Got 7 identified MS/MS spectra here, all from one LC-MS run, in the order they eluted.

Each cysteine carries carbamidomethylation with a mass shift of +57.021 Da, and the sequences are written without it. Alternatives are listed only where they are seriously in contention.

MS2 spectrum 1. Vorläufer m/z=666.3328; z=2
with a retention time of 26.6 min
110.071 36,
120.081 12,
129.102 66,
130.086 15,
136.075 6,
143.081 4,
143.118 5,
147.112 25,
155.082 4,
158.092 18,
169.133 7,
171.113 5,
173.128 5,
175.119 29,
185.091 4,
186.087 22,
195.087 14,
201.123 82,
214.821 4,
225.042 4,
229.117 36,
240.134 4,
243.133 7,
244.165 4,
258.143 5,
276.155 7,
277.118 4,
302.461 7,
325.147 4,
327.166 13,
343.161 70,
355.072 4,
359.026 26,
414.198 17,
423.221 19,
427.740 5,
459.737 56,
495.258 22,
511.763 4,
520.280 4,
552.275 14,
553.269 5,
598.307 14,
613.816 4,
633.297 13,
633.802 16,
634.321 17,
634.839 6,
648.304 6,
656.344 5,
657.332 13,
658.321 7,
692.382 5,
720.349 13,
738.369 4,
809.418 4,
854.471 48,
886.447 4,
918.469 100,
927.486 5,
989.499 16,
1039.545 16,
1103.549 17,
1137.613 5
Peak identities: {"y1-NH3": 158.092, "y1": 175.119, "int NA": 186.087, "a2": 201.123, "b2": 229.117, "b3-H2O": 325.147, "b3": 343.161, "b4": 414.198, "y7-CH4SO++": 427.740, "y7++": 459.737, "y8++": 495.258, "y9-CH4SO++": 520.280, "y9++": 552.275, "p-H2O++": 657.332, "y5": 692.382, "y7-CH4SO": 854.471, "y7": 918.469, "y8": 989.499, "y9-CH4SO": 1039.545, "y9": 1103.549}
Proposed sequence: DINAPEEM(+15.99)KIR
Assignment confidence: almost certain, 99%
Monoisotopic mass: 1330.6551 Da

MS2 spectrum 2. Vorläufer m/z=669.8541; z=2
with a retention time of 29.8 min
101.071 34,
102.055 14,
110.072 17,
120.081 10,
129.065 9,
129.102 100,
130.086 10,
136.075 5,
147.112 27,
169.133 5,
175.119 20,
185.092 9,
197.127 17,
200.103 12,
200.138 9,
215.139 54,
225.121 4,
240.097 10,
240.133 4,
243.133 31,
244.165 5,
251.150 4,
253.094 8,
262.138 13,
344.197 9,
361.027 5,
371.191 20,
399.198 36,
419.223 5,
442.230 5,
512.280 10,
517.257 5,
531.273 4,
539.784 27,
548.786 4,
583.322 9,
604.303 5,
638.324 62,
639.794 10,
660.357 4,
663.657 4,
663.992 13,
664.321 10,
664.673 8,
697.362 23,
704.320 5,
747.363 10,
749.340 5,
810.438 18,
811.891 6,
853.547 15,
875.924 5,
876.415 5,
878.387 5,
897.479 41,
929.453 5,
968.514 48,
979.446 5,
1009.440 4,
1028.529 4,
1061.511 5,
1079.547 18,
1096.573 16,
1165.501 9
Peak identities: {"immonium Q": 101.071, "immonium E": 102.055, "immonium H": 110.072, "y1-H2O": 129.102, "y1-NH3": 130.086, "y1": 147.112, "int QA": 200.103, "a2": 215.139, "b2-H2O": 225.121, "b2": 243.133, "int IH": 251.150, "int HD": 253.094, "y2": 262.138, "b3": 371.191, "y3": 399.198, "b4": 442.230, "y4": 512.280, "y10-H2O++": 539.784, "y10++": 548.786, "y5": 583.322, "y11-H2O++": 604.303, "y6": 697.362, "y7": 810.438, "y8": 897.479, "y9": 968.514, "y10-NH3": 1079.547, "y10": 1096.573}
Proposed sequence: LEQASLNAIHDK
Assignment confidence: almost certain, 99%
Monoisotopic mass: 1337.6939 Da

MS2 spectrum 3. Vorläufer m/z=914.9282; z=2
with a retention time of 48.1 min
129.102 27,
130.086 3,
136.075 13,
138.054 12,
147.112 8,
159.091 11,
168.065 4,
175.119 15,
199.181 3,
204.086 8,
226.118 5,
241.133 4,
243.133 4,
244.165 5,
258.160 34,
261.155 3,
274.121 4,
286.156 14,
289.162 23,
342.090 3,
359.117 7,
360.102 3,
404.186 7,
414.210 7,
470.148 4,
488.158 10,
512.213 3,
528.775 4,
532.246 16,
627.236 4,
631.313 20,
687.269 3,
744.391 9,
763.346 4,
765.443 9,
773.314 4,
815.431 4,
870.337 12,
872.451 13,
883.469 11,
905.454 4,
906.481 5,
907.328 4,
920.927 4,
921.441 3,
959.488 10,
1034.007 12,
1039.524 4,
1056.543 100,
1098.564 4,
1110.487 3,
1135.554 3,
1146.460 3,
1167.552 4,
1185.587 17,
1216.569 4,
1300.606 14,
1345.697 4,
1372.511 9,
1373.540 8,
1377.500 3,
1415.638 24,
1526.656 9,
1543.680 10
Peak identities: {"immonium W": 159.091, "y1": 175.119, "a2": 258.160, "b2": 286.156, "y2": 289.162, "int DDE-H2O": 342.090, "int QDD": 359.117, "int DDE": 360.102, "y3": 404.186, "b3": 414.210, "int QDDE": 488.158, "b4-NH3": 512.213, "y10++": 528.775, "y4": 532.246, "b5-NH3": 627.236, "y5": 631.313, "y6": 744.391, "y14-H2O++": 763.346, "b6": 773.314, "y7": 815.431, "y8": 872.451, "y9": 959.488, "y10-NH3": 1039.524, "y10": 1056.543, "y11-H2O": 1167.552, "y11": 1185.587, "y12": 1300.606, "y13": 1415.638, "y14-NH3": 1526.656, "y14": 1543.680}
Proposed sequence: WVQDDEPSGAIVQDNR
Assignment confidence: almost certain, 99%
Monoisotopic mass: 1827.8388 Da

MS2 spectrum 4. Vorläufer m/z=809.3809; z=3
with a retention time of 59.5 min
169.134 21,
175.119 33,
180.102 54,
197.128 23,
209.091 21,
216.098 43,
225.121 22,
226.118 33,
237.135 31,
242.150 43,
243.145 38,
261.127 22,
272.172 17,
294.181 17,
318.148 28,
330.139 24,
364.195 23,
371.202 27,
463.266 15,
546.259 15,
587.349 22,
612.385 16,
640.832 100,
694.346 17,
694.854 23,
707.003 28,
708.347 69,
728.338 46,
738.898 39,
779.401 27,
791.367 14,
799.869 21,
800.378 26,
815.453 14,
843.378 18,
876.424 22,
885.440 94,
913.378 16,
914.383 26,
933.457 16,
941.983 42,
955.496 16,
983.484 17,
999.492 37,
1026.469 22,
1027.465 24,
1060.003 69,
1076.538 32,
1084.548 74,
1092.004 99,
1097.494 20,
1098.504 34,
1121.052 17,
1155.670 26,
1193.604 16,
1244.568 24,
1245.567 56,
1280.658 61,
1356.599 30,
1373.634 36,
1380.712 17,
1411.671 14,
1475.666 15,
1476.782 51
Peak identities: {"y1": 175.119, "b2": 216.098, "b3": 330.139, "y12++": 640.832, "y14++": 738.898, "y18++": 983.484, "y12": 1280.658, "y14": 1476.782}
Proposed sequence: SQNMTECVPVPSSEHVAEIVGR
Assignment confidence: highly likely, 90%
Monoisotopic mass: 2425.1366 Da

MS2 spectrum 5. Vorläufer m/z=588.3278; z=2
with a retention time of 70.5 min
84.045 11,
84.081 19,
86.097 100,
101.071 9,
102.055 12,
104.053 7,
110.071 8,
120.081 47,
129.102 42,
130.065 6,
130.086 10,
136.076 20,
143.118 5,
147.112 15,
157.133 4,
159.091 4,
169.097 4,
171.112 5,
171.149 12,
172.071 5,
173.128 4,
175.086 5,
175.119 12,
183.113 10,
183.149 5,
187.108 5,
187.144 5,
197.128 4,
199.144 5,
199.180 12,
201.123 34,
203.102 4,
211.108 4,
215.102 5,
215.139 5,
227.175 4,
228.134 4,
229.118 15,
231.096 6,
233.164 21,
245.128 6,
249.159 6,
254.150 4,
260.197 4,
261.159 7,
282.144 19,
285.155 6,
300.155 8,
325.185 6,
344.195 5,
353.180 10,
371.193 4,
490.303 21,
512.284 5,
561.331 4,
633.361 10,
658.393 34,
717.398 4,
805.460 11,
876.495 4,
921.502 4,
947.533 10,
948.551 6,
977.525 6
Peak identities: {"immonium E-H2O": 84.045, "immonium K-NH3": 84.081, "a1": 102.055, "immonium F": 120.081, "y1-H2O": 129.102, "y1-NH3": 130.086, "y1": 147.112, "a2": 201.123, "b2-H2O": 211.108, "b2": 229.118, "b3-H2O": 282.144, "b3": 300.155, "int PFV": 344.195, "b4-H2O": 353.180, "b4": 371.193, "y4": 490.303, "int PAPFV": 512.284, "y6": 658.393, "y7": 805.460, "y8": 876.495, "y9": 947.533}
Proposed sequence: EVAAFPAPFVK
Assignment confidence: almost certain, 99%
Monoisotopic mass: 1174.6386 Da

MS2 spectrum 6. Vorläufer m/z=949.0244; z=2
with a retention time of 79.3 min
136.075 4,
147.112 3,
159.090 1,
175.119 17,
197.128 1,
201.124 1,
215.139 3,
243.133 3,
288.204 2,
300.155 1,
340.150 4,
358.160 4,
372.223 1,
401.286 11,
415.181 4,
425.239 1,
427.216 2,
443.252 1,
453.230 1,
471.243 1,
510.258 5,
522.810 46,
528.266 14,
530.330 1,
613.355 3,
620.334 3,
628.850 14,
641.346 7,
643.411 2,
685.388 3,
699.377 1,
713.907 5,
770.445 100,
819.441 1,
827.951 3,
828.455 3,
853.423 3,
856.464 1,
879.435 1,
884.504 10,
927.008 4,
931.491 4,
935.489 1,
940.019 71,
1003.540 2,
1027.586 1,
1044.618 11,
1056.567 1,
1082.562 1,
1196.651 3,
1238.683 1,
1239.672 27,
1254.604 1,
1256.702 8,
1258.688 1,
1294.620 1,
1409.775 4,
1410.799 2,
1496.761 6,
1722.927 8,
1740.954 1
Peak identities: {"y1": 175.119, "a2": 215.139, "b2": 243.133, "y2": 288.204, "b3-H2O": 340.150, "b3": 358.160, "y3": 401.286, "a4": 443.252, "b4-H2O": 453.230, "b4": 471.243, "b5-H2O": 510.258, "y9++": 522.810, "b5": 528.266, "y4": 530.330, "a6": 613.355, "y11-NH3++": 620.334, "y11++": 628.850, "b6": 641.346, "y5": 643.411, "y12++": 685.388, "y13++": 713.907, "y14++": 770.445, "y15-NH3++": 819.441, "y15++": 827.951, "y15++ isotope": 828.455, "b8": 853.423, "y16++": 884.504, "p-H2O++": 940.019, "y9-NH3": 1027.586, "y9": 1044.618, "y11-H2O": 1238.683, "y11-NH3": 1239.672, "y11": 1256.702, "y13-NH3": 1409.775, "b14": 1496.761, "b16": 1722.927}
Proposed sequence: EIDIGIPDSTGRLEILR
Assignment confidence: almost certain, 99%
Monoisotopic mass: 1896.0316 Da

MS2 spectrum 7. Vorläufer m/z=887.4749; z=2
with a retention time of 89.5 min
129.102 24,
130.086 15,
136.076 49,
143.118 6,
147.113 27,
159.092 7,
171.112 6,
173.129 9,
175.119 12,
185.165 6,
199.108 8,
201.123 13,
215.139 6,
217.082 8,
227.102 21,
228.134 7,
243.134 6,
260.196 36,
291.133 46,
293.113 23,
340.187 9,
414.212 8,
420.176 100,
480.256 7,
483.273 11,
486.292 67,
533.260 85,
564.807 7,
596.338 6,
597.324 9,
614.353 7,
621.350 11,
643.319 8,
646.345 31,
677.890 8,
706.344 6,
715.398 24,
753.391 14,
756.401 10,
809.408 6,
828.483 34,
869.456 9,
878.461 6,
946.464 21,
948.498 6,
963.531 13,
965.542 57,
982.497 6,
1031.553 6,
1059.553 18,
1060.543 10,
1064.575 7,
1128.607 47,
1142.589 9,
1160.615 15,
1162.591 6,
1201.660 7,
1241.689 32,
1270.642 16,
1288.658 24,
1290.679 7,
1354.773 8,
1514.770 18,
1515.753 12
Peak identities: {"y1-H2O": 129.102, "y1-NH3": 130.086, "y1": 147.113, "y2-NH3": 201.123, "y5": 533.260, "y6": 646.345, "y7-H2O": 756.401, "p-H2O++": 878.461, "b10": 1128.607, "b11": 1241.689, "y11": 1290.679}
Proposed sequence: LAAVEIFQQQIADEAK
Assignment confidence: highly likely, 90%
Monoisotopic mass: 1772.9309 Da

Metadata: Organism(s): Nasonia vitripennis. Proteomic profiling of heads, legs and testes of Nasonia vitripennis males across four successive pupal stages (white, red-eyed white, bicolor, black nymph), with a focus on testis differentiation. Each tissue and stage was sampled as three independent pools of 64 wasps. Peptides were generated by digestion with trypsin. The instrument was Q Exactive HF.